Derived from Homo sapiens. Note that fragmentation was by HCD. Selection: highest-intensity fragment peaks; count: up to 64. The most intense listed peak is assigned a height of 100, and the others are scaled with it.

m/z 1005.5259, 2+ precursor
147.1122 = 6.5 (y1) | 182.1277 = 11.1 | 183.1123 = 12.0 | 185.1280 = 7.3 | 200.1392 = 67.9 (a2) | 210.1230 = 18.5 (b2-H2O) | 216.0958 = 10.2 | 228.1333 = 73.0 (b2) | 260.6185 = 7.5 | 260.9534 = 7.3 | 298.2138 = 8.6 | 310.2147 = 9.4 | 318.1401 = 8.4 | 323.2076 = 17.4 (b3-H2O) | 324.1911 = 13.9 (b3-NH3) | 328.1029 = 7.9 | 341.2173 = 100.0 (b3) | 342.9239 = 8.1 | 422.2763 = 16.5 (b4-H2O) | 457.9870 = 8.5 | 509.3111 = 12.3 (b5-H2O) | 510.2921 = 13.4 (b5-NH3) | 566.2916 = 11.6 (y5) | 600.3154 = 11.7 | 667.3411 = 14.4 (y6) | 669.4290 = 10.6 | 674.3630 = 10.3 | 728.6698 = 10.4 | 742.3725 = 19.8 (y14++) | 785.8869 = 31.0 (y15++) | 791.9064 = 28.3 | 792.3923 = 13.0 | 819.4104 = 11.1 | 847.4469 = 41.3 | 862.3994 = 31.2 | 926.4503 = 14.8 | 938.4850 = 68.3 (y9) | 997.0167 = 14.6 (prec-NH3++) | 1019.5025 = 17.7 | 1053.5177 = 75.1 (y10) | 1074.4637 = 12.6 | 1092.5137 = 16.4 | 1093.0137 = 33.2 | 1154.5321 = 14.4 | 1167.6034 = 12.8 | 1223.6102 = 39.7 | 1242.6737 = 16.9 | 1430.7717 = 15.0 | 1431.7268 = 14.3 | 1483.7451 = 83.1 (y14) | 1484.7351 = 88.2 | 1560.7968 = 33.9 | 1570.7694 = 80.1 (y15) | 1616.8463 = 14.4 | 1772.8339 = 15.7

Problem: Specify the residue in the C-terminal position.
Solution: K, that is, lysine.

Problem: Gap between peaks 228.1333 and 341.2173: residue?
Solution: The observed gap, 113.0840, agrees with the residue mass of leucine or isoleucine (L/I), 113.0841.

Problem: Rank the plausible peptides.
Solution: QVLVSPYGLN(+0.98)GTLTGQAYK (prob. 99%)

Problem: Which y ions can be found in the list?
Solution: y1, y5, y6, y9, y10, y14 and y15.